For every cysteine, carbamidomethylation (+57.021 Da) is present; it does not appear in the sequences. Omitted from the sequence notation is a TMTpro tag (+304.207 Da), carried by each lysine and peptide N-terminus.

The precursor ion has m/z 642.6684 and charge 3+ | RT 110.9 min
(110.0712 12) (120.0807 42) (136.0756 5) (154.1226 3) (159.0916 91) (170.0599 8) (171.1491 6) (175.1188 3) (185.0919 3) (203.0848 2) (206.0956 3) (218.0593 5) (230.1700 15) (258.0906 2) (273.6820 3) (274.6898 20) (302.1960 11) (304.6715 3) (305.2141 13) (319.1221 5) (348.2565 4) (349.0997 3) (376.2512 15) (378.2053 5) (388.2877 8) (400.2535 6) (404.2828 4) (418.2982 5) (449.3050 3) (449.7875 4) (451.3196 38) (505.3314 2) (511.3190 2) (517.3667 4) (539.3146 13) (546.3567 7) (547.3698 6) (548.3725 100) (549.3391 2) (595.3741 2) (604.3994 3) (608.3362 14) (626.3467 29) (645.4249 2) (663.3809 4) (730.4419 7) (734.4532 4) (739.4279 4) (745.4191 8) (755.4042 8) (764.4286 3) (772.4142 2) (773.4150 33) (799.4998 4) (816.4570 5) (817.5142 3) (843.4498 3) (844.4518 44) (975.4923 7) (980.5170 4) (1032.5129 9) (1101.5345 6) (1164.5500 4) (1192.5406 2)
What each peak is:
120.08: imm(F)
136.08: imm(Y)
159.09: imm(W)
203.08: int. AM
218.06: int. GC
274.69: y2(2+)
305.21: cleaved tag
348.26: a1
349.10: int. MGC
376.25: b1
451.32: y1
511.32: a2
539.31: b2
548.37: y2
608.34: b3-H2O
626.35: b3
734.45: y3
745.42: a4
755.40: b4-H2O
773.42: b4
816.46: a5
844.45: b5
975.49: b6
1032.51: b7
1164.55: a8
1192.54: b8
Call: AYSFAMGCWPK (99%)
Modifications: only the fixed ones | Elemental formula: C77[13C]14H134N16[15N]4O21S2 | Mass error: +0.5 ppm | Cleavages seen: 10 of 10 | Protein's organism: Homo sapiens | Residues the ladder does not order: none

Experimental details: The sample under study is from Homo sapiens. Protease: trypsin. Acquisition: HCD on Orbitrap Exploris 480.